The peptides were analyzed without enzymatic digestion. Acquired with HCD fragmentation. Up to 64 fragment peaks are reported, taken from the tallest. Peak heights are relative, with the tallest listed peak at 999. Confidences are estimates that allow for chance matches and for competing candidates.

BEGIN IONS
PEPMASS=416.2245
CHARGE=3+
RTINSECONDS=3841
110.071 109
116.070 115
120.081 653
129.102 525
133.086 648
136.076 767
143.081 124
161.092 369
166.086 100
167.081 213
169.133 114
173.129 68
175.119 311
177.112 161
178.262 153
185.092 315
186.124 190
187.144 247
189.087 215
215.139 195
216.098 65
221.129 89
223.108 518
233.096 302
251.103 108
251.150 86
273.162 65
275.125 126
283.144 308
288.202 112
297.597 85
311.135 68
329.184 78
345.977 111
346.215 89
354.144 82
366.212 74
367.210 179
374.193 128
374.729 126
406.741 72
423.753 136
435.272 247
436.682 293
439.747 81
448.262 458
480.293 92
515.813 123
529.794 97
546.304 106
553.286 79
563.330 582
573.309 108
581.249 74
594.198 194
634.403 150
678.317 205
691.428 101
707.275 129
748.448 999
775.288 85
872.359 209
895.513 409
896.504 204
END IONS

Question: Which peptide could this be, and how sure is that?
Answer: TSYFGKQFLR - almost certain

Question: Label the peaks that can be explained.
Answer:
ion	m/z
Imm-F	120.081
Imm-Y	136.076
a2	161.092
y1	175.119
int GK	186.124
b2	189.087
int SY-CO	223.108
int SY	251.103
y2	288.202
y5 2+	346.215
y6-NH3 2+	366.212
y6 2+	374.729
y3	435.272
y7-NH3 2+	439.747
y7 2+	448.262
y8 2+	529.794
y4-NH3	546.304
y4	563.330
y9 2+	573.309
y5	691.428
y6	748.448
y7	895.513

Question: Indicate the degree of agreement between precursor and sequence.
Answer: Taking 416.2241 as the calculated m/z, the error equals +0.9 ppm.